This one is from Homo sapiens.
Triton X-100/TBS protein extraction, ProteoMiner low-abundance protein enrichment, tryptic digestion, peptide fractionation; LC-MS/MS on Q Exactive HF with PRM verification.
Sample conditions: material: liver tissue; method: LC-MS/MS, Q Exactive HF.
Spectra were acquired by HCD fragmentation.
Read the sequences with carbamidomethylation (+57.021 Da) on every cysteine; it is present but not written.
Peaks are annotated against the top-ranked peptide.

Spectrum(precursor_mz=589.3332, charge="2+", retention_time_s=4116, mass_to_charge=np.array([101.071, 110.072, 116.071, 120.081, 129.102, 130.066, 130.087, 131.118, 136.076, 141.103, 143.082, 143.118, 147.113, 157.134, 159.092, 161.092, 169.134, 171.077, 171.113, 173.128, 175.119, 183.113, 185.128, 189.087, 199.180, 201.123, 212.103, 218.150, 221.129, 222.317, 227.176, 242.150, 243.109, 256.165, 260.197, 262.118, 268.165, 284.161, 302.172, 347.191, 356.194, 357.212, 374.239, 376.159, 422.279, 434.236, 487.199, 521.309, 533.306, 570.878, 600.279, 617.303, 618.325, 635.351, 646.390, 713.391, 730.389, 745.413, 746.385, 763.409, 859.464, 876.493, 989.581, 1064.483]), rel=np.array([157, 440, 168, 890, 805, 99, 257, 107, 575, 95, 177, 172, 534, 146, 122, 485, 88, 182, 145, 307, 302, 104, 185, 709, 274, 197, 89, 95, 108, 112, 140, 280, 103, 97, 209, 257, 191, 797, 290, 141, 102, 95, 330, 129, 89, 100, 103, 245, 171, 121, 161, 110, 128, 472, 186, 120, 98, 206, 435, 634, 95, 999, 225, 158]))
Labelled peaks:
147.113 → y1
260.197 → y2
374.239 → y3
521.309 → y4
635.351 → y5
763.409 → y6
876.493 → y7
989.581 → y8
189.087 → b2
302.172 → b3
129.102 → y1-H2O
130.087 → y1-NH3
357.212 → y3-NH3
618.325 → y5-NH3
746.385 → y6-NH3
859.464 → y7-NH3
171.077 → b2-H2O
284.161 → b3-H2O
161.092 → a2
173.128 → internal SI-CO
183.113 → internal SI-H2O
199.180 → internal IL-CO
201.123 → internal SI
227.176 → internal IL
242.150 → internal LQ
243.109 → internal QN
262.118 → internal NF
356.194 → internal LQN
376.159 → internal NFN
101.071 → Q immonium
120.081 → F immonium
Possible peptides:
#1 TSILQNFNLK | high, 99%
Molecular formula: C53H88N14O16; Share of listed intensity explained: 67%; Bond coverage: 8 of 9; Protein: Cytochrome P450 2C9 (CYP2C9, P11712); Position in protein: 450-459; Protein's organism: Homo sapiens; Measured neutral mass: 1176.652 Da; Residues the ladder does not order: T1-S2